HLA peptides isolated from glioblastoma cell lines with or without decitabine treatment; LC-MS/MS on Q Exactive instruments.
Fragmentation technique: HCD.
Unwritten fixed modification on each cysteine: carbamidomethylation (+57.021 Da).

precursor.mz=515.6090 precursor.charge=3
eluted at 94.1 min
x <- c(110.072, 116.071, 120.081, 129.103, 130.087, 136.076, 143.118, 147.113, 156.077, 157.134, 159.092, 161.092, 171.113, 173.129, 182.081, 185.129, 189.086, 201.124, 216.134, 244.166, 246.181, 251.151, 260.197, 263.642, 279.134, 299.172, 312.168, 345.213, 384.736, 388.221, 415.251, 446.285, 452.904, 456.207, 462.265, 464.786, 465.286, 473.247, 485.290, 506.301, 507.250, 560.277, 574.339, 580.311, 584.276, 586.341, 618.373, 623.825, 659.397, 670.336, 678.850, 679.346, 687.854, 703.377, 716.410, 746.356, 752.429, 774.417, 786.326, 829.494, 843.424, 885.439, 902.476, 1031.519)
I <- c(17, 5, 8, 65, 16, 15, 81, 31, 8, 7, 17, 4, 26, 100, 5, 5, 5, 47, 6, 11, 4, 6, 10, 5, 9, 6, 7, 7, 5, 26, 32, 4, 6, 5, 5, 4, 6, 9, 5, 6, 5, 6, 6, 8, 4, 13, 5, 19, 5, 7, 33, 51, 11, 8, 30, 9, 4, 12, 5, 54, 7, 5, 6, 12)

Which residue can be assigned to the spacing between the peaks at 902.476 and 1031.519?
The gap is 129.043, which matches glutamate (E), residue mass 129.043.

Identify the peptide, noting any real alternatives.
AVQSKEQAEQWLK (prob. 99%)

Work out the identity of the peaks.
143.118,a2
129.103,y1-H2O
679.346,y11-NH3^2+
678.850,y11-H2O^2+
147.113,y1
171.113,b2
623.825,y10^2+
159.092,imm. W
130.087,y1-NH3
1031.519,y8
774.417,y6
687.854,y11^2+
260.197,y2
703.377,y5
580.311,y9^2+
902.476,y7
574.339,y4
299.172,b3

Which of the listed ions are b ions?
b2 and b3.

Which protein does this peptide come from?
Actin filament-associated protein 1 (AFAP1, Q8N556), residues 230 to 242.